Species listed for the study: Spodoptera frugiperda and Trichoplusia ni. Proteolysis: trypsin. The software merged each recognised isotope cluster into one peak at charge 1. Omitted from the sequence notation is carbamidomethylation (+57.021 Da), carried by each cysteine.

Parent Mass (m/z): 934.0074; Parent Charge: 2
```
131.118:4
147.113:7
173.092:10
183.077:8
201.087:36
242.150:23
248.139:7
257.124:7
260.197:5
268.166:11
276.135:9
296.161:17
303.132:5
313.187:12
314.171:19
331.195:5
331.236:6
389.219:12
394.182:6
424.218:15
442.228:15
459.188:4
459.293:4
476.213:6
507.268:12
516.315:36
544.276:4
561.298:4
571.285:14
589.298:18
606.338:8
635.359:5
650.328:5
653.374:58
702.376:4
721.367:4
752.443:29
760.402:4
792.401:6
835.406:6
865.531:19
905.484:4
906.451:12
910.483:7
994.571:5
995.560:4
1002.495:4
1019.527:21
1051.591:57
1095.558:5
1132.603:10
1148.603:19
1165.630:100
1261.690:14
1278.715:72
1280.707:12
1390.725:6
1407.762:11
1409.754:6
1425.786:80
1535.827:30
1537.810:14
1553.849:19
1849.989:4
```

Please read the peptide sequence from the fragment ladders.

Taking the precursor at m/z 934.0074 with its charge of 2+, we get a neutral mass of 1866.000 Da.

y series | from C-terminus | start H2O + H+ (19.018):
y1 147.113: +128.095 = K
y2 260.197: +113.084 = L/I
y3 331.236: +71.039 = A
y4 459.293: +128.057 = Q
y5 516.315: +57.022 = G
y6 653.374: +137.059 = H
y7 752.443: +99.069 = V
y8 865.531: +113.088 = L/I
y9 994.571: +129.040 = E
y10 1051.591: +57.020 = G
y11 1165.630: +114.039 = N
y12 1278.715: +113.085 = L/I
y13 1425.786: +147.071 = F
y14 1553.849: +128.063 = Q
Remaining mass between the last y ion and MH+: 313.16 = residues not identified by this step

b ions, from the N-terminus, starting at a proton (1.007):
b2 201.087: +200.080 = a gap, perhaps A + E
b3 314.171: +113.084 = L/I
b4 442.228: +128.057 = Q
b5 589.298: +147.070 = F
b6 702.376: +113.078 = L/I
b ion 1002.495: +300.119 = a gap, perhaps H + Y, or N + W

That gives [200.080 Da]LQFLNGELVHGQALK; these steps do not settle the rest. L stands for leucine or isoleucine, which have the same mass.

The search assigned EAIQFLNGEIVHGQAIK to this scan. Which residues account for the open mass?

200.080: EA, 200.080 by calculation
Calculated mass 1866.000 Da; observed 1866.000 Da.

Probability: 0.99
Annotation: 147.113 -> y1 | 173.092 -> a2 | 183.077 -> b2-H2O | 201.087 -> b2 | 242.150 -> int(IQ) | 248.139 -> int(QF-CO) | 257.124 -> int(GQA) | 260.197 -> y2 | 276.135 -> int(QF) | 296.161 -> b3-H2O | 313.187 -> int(AIQ) | 314.171 -> b3 | 331.236 -> y3 | 389.219 -> int(IQF) | 394.182 -> int(HGQA) | 424.218 -> b4-H2O | 442.228 -> b4 | 459.293 -> y4 | 516.315 -> y5 | 571.285 -> b5-H2O | 589.298 -> b5 | 653.374 -> y6 | 702.376 -> b6 | 752.443 -> y7 | 865.531 -> y8 | 994.571 -> y9 | 1002.495 -> b9 | 1051.591 -> y10 | 1148.603 -> y11-NH3 | 1165.630 -> y11 | 1261.690 -> y12-NH3 | 1278.715 -> y12 | 1390.725 -> b13-H2O | 1407.762 -> y13-H2O | 1425.786 -> y13 | 1535.827 -> y14-H2O | 1553.849 -> y14